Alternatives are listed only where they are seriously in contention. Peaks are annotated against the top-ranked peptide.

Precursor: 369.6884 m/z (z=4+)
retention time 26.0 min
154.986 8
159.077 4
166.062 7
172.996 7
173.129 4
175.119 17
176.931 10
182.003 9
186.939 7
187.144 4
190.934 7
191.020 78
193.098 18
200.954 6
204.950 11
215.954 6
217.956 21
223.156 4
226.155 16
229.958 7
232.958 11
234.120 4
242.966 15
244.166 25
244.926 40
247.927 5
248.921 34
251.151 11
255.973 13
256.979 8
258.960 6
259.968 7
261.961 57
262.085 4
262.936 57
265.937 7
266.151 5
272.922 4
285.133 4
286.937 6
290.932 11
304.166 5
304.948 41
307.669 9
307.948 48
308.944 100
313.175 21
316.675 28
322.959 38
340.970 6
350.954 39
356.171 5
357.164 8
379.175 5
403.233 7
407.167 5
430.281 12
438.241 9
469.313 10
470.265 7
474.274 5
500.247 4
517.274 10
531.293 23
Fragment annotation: 244.166 = y2 +PK; 469.313 = y4 +PK; 438.241 = y8++; 226.155 = y2-H2O; 357.164 = b3-H2O; 187.144 = a2
Peptide: LTC(cam)EPPDGHPKPK (confidence 90%)
PTMs: carbamidomethylation on C3 | Formula: C64H102N18O20S | Theoretical neutral mass: 1474.7238 Da | Cleavages seen: 3 of 12 | Precursor neutral mass: 1474.724 Da

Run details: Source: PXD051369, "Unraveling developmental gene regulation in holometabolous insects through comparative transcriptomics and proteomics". The analysed material came from Bombyx mori. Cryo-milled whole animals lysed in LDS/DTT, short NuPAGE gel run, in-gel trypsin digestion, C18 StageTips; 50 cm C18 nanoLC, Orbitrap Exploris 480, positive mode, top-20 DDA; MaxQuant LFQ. Enzyme used for proteolysis: trypsin. Tandem mass spectra were obtained on Orbitrap Exploris 480 by means of HCD fragmentation.